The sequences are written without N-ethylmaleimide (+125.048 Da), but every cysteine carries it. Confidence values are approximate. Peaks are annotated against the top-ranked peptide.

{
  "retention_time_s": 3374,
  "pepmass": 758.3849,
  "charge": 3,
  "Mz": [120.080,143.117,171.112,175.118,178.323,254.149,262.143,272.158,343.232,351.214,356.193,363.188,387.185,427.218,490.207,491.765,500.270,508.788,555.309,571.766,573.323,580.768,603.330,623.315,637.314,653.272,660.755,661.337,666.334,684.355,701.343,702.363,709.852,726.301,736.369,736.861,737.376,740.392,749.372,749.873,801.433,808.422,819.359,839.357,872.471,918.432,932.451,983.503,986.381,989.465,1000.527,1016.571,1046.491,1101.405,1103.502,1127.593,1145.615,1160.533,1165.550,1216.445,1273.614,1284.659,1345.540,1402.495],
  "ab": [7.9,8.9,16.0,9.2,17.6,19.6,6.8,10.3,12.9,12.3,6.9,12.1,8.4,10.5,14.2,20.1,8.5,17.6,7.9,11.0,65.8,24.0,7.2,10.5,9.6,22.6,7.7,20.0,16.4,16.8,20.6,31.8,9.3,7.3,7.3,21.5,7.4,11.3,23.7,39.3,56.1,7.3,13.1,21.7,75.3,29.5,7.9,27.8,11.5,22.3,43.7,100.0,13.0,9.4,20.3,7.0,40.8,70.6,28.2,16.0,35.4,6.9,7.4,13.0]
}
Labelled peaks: y2 262.143, y3 363.188, y5 573.323, y6 702.363, y7 801.433, y8 872.471, y9 1000.527, y13 1284.659, b8 819.359, b9 918.432, b10 989.465, b11 1046.491, b12 1103.502, b13 1160.533, b13(2+) 580.768, b14 1273.614, b14(2+) 637.314, b15(2+) 701.343, b16(2+) 736.861, y5-H2O 555.309, y6-H2O 684.355, y9-NH3 983.503, y9-H2O(2+) 491.765, b13-H2O(2+) 571.766, internal-AV-CO 143.117, internal-AV 171.112, internal-TAV-H2O 254.149, internal-TAV 272.158, internal-GGLQ 356.193, internal-PLTD 427.218, imm(F) 120.080
Rank 1: TSFSSHTAVAGGGLQAVEPLTDK
Chance of being right: 99%
PTMs: none
Formula: C98H157N27O35
Monoisotopic mass: 2272.1335 Da
Share of listed intensity explained: 57%
Cleavages seen: 13 of 22
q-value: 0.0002
Neutral mass: 2272.133 Da

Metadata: The study covers Yarrowia lipolytica and Rhodotorula toruloides. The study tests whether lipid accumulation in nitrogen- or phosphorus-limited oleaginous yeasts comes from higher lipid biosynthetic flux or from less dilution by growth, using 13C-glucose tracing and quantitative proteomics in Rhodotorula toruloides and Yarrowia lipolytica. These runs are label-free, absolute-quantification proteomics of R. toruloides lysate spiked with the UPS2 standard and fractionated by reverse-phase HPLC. The sample: strain: IFO0880; material: cells; method: label-free data-dependent acquisition, Orbitrap Fusion Lumos. Digestion protease: trypsin. Fragmentation = HCD.